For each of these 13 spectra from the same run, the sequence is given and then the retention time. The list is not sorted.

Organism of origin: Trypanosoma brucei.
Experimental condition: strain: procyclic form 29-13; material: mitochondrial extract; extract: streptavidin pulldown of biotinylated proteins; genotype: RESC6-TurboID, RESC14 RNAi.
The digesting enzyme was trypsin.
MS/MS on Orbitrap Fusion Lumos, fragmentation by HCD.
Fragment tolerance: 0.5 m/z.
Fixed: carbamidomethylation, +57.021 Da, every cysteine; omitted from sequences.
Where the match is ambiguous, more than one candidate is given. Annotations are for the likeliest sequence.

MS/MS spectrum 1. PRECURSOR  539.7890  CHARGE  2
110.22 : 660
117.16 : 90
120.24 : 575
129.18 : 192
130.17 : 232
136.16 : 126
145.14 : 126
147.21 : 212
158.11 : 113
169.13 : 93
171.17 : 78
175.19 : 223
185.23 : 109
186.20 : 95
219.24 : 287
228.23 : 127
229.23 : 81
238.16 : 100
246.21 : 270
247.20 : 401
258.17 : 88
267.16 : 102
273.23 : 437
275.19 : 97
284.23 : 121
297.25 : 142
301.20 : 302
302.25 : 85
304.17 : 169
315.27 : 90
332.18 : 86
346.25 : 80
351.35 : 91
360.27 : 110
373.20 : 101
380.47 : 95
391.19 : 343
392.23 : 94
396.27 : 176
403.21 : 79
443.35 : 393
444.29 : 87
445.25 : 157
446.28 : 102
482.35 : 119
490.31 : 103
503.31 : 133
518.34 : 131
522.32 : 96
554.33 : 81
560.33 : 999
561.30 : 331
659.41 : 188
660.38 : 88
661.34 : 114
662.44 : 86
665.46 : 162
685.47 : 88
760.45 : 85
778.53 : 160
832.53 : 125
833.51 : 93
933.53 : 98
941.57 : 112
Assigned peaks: 147.21 [y(1)], 246.21 [y(2)], 360.27 [y(4)], 518.34 [y(6)], 665.46 [y(7)], 778.53 [y(8)], 941.57 [y(9)], 301.20 [b(2)], 129.18 [y(1)-H2O], 130.17 [y(1)-NH3], 228.23 [y(2)-H2O], 760.45 [y(8)-H2O], 396.27 [b(3)-H2O], 273.23 [a(2)], 120.24 [imm(F)], 136.16 [imm(Y)]
Putative peptide: HYLFGTGGVK
Probability correct: 0.99
RT: 35.7 min

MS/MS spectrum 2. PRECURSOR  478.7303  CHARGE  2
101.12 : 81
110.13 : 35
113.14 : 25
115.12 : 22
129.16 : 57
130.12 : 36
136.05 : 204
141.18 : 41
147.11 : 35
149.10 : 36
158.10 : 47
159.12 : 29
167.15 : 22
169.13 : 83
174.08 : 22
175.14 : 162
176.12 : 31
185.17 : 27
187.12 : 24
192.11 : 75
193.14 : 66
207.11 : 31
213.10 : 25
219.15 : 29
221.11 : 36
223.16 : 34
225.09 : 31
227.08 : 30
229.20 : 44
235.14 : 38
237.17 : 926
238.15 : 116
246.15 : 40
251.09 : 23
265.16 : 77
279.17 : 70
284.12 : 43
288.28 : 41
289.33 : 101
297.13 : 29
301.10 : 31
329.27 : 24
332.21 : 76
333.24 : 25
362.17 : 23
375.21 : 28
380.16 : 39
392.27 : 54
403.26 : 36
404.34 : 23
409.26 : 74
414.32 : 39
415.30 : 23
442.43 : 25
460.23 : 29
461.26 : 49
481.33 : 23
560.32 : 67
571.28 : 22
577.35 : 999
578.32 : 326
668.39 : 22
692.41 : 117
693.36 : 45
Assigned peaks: 175.14 [y(1)], 246.15 [y(2)], 409.26 [y(3)], 577.35 [y(5)], 289.33 [y(5) 2+], 692.41 [y(6)], 265.16 [b(2)], 380.16 [b(3)], 158.10 [y(1)-NH3], 229.20 [y(2)-NH3], 392.27 [y(3)-NH3], 560.32 [y(5)-NH3], 362.17 [b(3)-H2O], 237.17 [a(2)], 136.05 [imm(Y)], 578.32 [y(5) isotope]
Putative peptide: TYDPAYAR
Probability correct: 0.99
RT: 26.1 min

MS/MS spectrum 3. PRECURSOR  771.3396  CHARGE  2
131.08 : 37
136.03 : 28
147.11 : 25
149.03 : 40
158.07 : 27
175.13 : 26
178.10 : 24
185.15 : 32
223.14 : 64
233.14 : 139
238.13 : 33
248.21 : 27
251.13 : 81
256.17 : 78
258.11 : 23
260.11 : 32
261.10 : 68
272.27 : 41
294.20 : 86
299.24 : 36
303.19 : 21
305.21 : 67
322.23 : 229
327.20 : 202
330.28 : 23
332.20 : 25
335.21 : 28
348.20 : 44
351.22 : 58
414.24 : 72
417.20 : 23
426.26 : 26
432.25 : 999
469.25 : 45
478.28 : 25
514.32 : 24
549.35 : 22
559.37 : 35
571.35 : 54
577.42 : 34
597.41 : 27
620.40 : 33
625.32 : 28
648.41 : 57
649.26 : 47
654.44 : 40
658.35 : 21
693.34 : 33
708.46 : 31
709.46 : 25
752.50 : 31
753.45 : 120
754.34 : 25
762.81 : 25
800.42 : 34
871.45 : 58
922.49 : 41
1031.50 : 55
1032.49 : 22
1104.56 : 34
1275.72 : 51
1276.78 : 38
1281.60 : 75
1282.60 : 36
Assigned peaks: 147.11 [y(1)], 332.20 [y(3)], 469.25 [y(4)], 800.42 [y(7)], 1031.50 [y(9)], 1281.60 [y(11)], 348.20 [b(3)], 327.20 [y(6)-H2O 2+], 330.28 [b(3)-H2O], 233.14 [a(2)], 136.03 [imm(Y)], 1032.49 [y(9) isotope], 1282.60 [y(11) isotope]
Putative peptide: FISYCAESDHNAK
Probability correct: 0.99
RT: 28.5 min

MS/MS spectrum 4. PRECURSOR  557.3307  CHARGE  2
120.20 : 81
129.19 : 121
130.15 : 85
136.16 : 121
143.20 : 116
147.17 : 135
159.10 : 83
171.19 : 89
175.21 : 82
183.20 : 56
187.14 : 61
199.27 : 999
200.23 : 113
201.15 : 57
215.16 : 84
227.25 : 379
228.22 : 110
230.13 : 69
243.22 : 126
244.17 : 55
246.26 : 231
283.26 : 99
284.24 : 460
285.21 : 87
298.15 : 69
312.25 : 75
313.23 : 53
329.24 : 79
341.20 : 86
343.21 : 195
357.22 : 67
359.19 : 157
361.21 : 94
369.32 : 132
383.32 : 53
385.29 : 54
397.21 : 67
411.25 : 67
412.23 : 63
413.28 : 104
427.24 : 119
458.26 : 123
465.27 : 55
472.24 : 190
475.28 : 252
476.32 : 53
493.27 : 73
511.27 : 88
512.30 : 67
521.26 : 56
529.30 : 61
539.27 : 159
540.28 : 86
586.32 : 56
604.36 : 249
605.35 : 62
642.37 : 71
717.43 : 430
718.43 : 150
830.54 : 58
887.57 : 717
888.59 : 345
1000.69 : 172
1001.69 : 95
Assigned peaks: 147.17 [y(1)], 246.26 [y(2)], 361.21 [y(3)], 475.28 [y(4)], 604.36 [y(5)], 717.43 [y(6)], 359.19 [y(6) 2+], 830.54 [y(7)], 887.57 [y(8)], 1000.69 [y(9)], 227.25 [b(2)], 284.24 [b(3)], 397.21 [b(4)], 129.19 [y(1)-H2O], 343.21 [y(3)-H2O], 458.26 [y(4)-NH3], 586.32 [y(5)-H2O], 199.27 [a(2)], 369.32 [a(4)], 476.32 [y(4) isotope], 605.35 [y(5) isotope], 718.43 [y(6) isotope], 888.59 [y(8) isotope], 1001.69 [y(9) isotope]
Putative peptide: ILGIIENDVK
Probability correct: 0.99
RT: 49.6 min

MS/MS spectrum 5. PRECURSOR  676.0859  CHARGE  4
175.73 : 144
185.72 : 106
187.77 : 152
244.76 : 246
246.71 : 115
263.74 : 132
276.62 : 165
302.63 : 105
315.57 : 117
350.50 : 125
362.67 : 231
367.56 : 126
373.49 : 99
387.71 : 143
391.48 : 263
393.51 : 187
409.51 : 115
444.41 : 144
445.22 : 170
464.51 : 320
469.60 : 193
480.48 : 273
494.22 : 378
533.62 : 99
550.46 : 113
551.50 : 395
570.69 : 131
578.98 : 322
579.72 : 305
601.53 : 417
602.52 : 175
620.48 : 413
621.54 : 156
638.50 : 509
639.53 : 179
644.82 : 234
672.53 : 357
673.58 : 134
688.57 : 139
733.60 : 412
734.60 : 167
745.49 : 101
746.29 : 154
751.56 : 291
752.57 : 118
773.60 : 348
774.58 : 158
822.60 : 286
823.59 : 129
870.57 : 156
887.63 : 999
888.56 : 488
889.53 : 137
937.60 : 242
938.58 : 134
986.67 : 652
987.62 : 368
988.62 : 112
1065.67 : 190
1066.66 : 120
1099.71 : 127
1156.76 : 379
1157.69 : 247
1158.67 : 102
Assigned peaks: 393.51 [y(3)], 464.51 [y(4)], 601.53 [y(5)], 672.53 [y(6)], 773.60 [y(7)], 887.63 [y(8)], 444.41 [y(8) 2+], 986.67 [y(9)], 494.22 [y(9) 2+], 1099.71 [y(10)], 550.46 [y(10) 2+], 1156.76 [y(11)], 578.98 [y(11) 2+], 745.49 [y(14) 2+], 409.51 [b(4)], 480.48 [b(5)], 551.50 [b(6)], 638.50 [b(7)], 751.56 [b(8)], 822.60 [b(9)], 937.60 [b(10)], 469.60 [b(10) 2+], 1065.67 [b(11)], 533.62 [b(11) 2+], 870.57 [y(8)-NH3], 620.48 [b(7)-H2O], 733.60 [b(8)-H2O], 602.52 [y(5) isotope], 621.54 [b(7)-H2O isotope], 639.53 [b(7) isotope], 673.58 [y(6) isotope], 734.60 [b(8)-H2O isotope], 752.57 [b(8) isotope], 774.58 [y(7) isotope], 823.59 [b(9) isotope], 888.56 [y(8) isotope], 938.58 [b(10) isotope], 987.62 [y(9) isotope], 1066.66 [b(11) isotope], 1157.69 [y(11) isotope]
Putative peptide: LASHAASIADQFDAM[Oxidation]GLVNTAHAFAR
Probability correct: 0.99
RT: 57.5 min

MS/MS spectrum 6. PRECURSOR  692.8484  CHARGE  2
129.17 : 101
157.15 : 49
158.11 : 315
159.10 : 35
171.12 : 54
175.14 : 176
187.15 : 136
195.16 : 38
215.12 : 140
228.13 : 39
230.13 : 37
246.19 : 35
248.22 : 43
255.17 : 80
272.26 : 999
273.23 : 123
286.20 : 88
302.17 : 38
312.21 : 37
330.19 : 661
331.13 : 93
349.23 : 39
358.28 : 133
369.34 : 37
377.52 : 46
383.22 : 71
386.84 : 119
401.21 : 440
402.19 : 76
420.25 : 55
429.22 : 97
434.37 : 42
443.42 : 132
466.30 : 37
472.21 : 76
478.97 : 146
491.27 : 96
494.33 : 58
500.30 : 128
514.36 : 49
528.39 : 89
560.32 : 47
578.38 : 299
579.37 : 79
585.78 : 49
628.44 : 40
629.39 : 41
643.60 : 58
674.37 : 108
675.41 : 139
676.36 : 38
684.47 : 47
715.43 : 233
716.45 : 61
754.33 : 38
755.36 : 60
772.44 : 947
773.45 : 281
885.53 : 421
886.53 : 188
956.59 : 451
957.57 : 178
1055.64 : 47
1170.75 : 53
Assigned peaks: 175.14 [y(1)], 246.19 [y(2)], 420.25 [y(4)], 491.27 [y(5)], 578.38 [y(6)], 715.43 [y(7)], 358.28 [y(7) 2+], 772.44 [y(8)], 386.84 [y(8) 2+], 885.53 [y(9)], 443.42 [y(9) 2+], 956.59 [y(10)], 478.97 [y(10) 2+], 1055.64 [y(11)], 528.39 [y(11) 2+], 1170.75 [y(12)], 585.78 [y(12) 2+], 643.60 [y(13) 2+], 215.12 [b(2)], 330.19 [b(3)], 429.22 [b(4)], 500.30 [b(5)], 157.15 [y(1)-H2O], 158.11 [y(1)-NH3], 228.13 [y(2)-H2O], 560.32 [y(6)-H2O], 754.33 [y(8)-H2O], 755.36 [y(8)-NH3], 312.21 [b(3)-H2O], 187.15 [a(2)], 302.17 [a(3)], 401.21 [a(4)], 472.21 [a(5)], 579.37 [y(6) isotope], 716.45 [y(7) isotope], 773.45 [y(8) isotope], 886.53 [y(9) isotope], 957.57 [y(10) isotope]
Putative peptide: VDDVAIGHSASSAR
Probability correct: 0.99
RT: 24.8 min

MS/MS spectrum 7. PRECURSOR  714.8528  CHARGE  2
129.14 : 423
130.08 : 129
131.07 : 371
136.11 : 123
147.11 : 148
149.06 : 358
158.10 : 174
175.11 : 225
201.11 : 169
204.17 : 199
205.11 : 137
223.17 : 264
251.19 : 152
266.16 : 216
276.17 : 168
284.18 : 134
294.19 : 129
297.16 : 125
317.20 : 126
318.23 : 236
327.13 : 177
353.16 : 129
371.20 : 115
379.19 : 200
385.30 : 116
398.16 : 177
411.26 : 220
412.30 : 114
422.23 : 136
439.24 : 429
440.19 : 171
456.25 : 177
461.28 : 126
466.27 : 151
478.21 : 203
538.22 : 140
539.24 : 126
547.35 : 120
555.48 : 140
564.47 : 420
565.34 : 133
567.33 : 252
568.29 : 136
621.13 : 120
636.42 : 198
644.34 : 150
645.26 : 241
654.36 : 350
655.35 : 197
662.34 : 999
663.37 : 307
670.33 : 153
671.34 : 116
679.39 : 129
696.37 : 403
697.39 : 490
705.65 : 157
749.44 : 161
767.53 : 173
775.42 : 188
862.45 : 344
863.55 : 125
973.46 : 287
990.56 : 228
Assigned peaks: 147.11 [y(1)], 204.17 [y(2)], 318.23 [y(3)], 478.21 [y(4)], 662.34 [y(6)], 775.42 [y(7)], 862.45 [y(8)], 990.56 [y(9)], 564.47 [y(10) 2+], 439.24 [b(4)], 567.33 [b(5)], 654.36 [b(6)], 767.53 [b(7)], 129.14 [y(1)-H2O], 644.34 [y(6)-H2O], 645.26 [y(6)-NH3], 973.46 [y(9)-NH3], 284.18 [b(3)-H2O], 636.42 [b(6)-H2O], 749.44 [b(7)-H2O], 411.26 [a(4)], 440.19 [b(4) isotope], 655.35 [b(6) isotope], 663.37 [y(6) isotope], 863.55 [y(8) isotope]
Putative peptide: STLHQSLPSCNGK
Probability correct: 0.99
RT: 24.6 min

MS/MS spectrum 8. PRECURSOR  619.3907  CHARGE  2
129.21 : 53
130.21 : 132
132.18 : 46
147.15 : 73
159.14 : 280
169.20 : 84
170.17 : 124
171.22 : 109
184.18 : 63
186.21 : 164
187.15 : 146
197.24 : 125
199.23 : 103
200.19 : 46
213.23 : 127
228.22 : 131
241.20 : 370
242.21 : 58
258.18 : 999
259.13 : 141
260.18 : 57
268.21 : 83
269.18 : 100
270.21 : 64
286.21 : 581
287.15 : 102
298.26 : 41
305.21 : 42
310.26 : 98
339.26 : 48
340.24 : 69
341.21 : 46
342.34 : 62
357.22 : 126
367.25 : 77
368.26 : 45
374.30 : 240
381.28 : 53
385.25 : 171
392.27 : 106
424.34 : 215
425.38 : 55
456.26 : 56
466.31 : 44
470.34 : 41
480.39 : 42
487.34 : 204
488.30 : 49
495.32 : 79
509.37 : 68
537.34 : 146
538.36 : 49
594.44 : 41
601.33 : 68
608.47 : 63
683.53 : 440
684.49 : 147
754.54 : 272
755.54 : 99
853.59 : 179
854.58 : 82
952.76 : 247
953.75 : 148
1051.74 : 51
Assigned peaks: 147.15 [y(1)], 374.30 [y(3)], 487.34 [y(4)], 683.53 [y(6)], 342.34 [y(6) 2+], 754.54 [y(7)], 853.59 [y(8)], 952.76 [y(9)], 1051.74 [y(10)], 286.21 [b(2)], 385.25 [b(3)], 129.21 [y(1)-H2O], 130.21 [y(1)-NH3], 470.34 [y(4)-NH3], 268.21 [b(2)-H2O], 269.18 [b(2)-NH3], 367.25 [b(3)-H2O], 466.31 [b(4)-H2O], 537.34 [b(5)-H2O], 258.18 [a(2)], 456.26 [a(4)], 357.22 [a(3) or y(3)-NH3], 488.30 [y(4) isotope], 684.49 [y(6) isotope], 755.54 [y(7) isotope], 854.58 [y(8) isotope], 953.75 [y(9) isotope]
Putative peptide: WVVVAPVINIK
Probability correct: 0.99
RT: 63.6 min

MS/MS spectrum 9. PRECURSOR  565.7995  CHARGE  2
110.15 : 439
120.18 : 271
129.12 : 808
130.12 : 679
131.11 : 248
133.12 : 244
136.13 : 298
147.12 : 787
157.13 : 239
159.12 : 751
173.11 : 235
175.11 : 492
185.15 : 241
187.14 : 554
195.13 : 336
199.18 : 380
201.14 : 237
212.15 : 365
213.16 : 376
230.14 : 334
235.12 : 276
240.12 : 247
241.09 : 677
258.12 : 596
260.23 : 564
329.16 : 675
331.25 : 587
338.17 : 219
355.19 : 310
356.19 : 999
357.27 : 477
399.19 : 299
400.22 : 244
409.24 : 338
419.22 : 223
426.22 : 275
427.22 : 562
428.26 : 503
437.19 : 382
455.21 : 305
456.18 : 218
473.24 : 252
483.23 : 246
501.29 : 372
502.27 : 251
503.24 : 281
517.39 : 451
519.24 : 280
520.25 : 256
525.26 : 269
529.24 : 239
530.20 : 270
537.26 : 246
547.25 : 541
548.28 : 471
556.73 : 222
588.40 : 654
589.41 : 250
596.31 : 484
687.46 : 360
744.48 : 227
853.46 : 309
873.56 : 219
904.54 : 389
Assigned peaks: 147.12 [y(1)], 260.23 [y(2)], 331.25 [y(3)], 517.39 [y(4)], 588.40 [y(5)], 687.46 [y(6)], 873.56 [y(8)], 437.19 [y(8) 2+], 258.12 [b(2)], 129.12 [y(1)-H2O], 240.12 [b(2)-H2O], 241.09 [b(2)-NH3], 355.19 [b(3)-H2O], 426.22 [b(4)-H2O], 525.26 [b(5)-H2O], 596.31 [b(6)-H2O], 230.14 [a(2)], 556.73 [p-H2O 2+], 159.12 [imm(W)], 589.41 [y(5) isotope]
Putative peptide: QEDAVAWAIK
Probability correct: 0.99
RT: 47.3 min

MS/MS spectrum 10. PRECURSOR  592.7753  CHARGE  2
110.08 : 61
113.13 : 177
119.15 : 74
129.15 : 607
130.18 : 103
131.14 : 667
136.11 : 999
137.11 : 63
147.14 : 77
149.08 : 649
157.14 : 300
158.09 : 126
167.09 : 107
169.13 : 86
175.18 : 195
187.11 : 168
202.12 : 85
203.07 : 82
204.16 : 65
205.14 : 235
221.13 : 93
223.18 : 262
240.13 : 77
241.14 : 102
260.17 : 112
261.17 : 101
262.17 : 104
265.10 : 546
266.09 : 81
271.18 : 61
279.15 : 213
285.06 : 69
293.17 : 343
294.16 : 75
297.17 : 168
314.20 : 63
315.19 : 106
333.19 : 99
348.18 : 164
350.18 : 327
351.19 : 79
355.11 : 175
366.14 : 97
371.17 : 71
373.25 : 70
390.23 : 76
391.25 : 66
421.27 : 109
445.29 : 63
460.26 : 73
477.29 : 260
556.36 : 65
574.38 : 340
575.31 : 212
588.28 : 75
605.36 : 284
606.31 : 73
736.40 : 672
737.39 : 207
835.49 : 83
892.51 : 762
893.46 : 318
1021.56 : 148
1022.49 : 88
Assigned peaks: 175.18 [y(1)], 262.17 [y(2)], 390.23 [y(3)], 477.29 [y(4)], 605.36 [y(5)], 736.40 [y(6)], 835.49 [y(7)], 892.51 [y(8)], 1021.56 [y(9)], 293.17 [b(2)], 350.18 [b(3)], 157.14 [y(1)-H2O], 373.25 [y(3)-NH3], 460.26 [y(4)-NH3], 588.28 [y(5)-NH3], 333.19 [b(3)-NH3], 265.10 [a(2)], 421.27 [a(4)], 351.19 [b(3) isotope], 606.31 [y(5) isotope], 737.39 [y(6) isotope], 893.46 [y(8) isotope], 1022.49 [y(9) isotope]
Putative peptide: YEGVMQSQSR
Probability correct: 0.99
RT: 25.4 min

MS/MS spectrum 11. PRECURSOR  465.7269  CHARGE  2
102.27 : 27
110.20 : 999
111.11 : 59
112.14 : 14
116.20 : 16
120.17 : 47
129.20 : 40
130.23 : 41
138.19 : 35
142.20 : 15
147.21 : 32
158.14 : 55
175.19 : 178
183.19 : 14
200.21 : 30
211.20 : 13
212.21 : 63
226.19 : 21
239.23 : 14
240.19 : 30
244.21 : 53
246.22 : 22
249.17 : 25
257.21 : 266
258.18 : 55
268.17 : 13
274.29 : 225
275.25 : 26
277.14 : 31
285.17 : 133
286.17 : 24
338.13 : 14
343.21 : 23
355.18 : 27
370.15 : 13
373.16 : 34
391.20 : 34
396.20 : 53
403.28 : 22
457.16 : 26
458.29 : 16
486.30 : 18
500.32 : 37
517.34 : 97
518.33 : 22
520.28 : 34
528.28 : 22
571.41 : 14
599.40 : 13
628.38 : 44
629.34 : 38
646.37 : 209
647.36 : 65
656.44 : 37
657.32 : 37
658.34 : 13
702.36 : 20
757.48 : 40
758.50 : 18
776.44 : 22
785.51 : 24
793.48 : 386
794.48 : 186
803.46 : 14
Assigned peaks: 175.19 [y(1)], 274.29 [y(2)], 403.28 [y(3)], 517.34 [y(4)], 646.37 [y(5)], 793.48 [y(6)], 285.17 [b(2)], 528.28 [b(4)], 158.14 [y(1)-NH3], 628.38 [y(5)-H2O], 776.44 [y(6)-NH3], 396.20 [b(3)-H2O], 257.21 [a(2)], 120.17 [imm(F)], 518.33 [y(4) isotope], 647.36 [y(5) isotope], 794.48 [y(6) isotope]
Putative peptide: HFENEVR
Probability correct: 0.99
RT: 21.7 min

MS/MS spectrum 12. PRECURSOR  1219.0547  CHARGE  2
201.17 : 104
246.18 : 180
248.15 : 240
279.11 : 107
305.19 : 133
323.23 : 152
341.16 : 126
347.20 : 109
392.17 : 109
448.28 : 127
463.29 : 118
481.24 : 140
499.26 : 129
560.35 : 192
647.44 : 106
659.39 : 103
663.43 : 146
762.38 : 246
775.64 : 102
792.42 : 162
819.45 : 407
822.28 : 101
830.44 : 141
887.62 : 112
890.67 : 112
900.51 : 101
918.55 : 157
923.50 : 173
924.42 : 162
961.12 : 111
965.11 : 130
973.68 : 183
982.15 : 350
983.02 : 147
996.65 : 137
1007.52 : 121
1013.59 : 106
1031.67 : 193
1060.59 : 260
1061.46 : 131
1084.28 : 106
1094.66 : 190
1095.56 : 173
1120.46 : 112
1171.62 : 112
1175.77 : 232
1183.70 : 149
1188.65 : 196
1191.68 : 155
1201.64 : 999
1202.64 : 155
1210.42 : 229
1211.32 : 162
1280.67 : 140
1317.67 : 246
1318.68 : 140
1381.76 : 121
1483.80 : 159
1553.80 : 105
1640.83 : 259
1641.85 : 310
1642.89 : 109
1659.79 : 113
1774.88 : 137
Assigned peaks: 248.15 [y(2)], 347.20 [y(3)], 448.28 [y(4)], 663.43 [y(6)], 792.42 [y(7)], 923.50 [y(8)], 1060.59 [y(9)], 1188.65 [y(10)], 1317.67 [y(11)], 659.39 [y(11) 2+], 887.62 [y(15) 2+], 961.12 [y(16) 2+], 996.65 [y(17) 2+], 201.17 [b(2)], 1007.52 [b(10)], 1120.46 [b(11)], 1774.88 [b(16)], 1171.62 [y(10)-NH3], 1640.83 [y(14)-H2O], 1641.85 [y(14)-NH3], 341.16 [b(4)-H2O], 499.26 [b(6)-H2O], 762.38 [b(8)-NH3], 1061.46 [y(9) isotope], 1318.68 [y(11) isotope], 1642.89 [y(14)-NH3 isotope]
Putative peptide: EAASSAFDNNIEQHMESQTVTK
Probability correct: 0.99
RT: 43.7 min

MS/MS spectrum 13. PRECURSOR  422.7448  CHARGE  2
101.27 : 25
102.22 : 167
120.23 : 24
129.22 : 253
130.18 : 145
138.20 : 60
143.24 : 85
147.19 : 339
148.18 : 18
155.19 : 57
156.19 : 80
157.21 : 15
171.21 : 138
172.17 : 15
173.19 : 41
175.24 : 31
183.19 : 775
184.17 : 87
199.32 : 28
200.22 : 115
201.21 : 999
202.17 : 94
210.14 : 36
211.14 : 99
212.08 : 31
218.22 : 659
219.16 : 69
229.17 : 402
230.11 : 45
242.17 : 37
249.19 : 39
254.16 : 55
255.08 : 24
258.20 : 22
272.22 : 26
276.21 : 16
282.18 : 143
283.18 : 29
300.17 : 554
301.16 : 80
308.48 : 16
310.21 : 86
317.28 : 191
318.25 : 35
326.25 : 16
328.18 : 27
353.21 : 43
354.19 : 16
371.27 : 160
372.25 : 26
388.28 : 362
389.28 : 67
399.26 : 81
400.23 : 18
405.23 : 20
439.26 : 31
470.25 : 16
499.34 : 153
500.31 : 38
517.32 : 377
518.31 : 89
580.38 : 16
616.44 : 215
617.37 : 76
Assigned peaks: 147.19 [y(1)], 218.22 [y(2)], 317.28 [y(3)], 388.28 [y(4)], 517.32 [y(5)], 616.44 [y(6)], 229.17 [b(2)], 328.18 [b(3)], 129.22 [y(1)-H2O], 200.22 [y(2)-H2O], 371.27 [y(4)-NH3], 499.34 [y(5)-H2O], 211.14 [b(2)-H2O], 310.21 [b(3)-H2O], 439.26 [b(4)-H2O], 102.22 [a(1)], 201.21 [a(2)], 300.17 [a(3)], 372.25 [y(4)-NH3 isotope], 389.28 [y(4) isotope], 518.31 [y(5) isotope], 617.37 [y(6) isotope]
Putative peptide: EVVEAVAK
Probability correct: 0.99
RT: 25.4 min